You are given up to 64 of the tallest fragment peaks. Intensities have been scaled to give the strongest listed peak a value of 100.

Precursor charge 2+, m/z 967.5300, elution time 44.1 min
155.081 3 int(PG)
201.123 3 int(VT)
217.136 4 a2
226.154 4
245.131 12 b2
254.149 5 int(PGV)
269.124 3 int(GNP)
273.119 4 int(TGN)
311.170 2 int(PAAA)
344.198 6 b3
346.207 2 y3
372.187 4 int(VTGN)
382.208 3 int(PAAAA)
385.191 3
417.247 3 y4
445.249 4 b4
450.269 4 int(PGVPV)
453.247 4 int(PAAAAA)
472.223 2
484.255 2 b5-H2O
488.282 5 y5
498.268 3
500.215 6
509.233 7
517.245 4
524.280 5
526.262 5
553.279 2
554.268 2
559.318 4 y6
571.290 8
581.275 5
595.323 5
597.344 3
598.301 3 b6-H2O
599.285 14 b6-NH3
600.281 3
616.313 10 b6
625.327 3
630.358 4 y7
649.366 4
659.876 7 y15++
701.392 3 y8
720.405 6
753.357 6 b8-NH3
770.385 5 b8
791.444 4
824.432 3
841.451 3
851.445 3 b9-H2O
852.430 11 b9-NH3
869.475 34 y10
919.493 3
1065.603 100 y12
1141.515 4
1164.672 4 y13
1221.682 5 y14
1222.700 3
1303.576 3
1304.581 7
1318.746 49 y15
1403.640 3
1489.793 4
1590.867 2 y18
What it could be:
1. MLVTGNPGVPVPAAAAAAAQK - confident
Molecular formula: C85H144N24O25S; Explained intensity: 75%; Cleavages seen: 14 of 20; From protein: Muscleblind-like protein 1 (MBNL1, Q9NR56); Location: 155-175; Protein's organism: Homo sapiens; Precursor neutral mass: 1933.045 Da; Order not fixed by the main ion series: M1-L2, G5-N6, P10-V11, P12-A13, A19-K21

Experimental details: Sample origin: Homo sapiens. MS/MS fragmentation: HCD.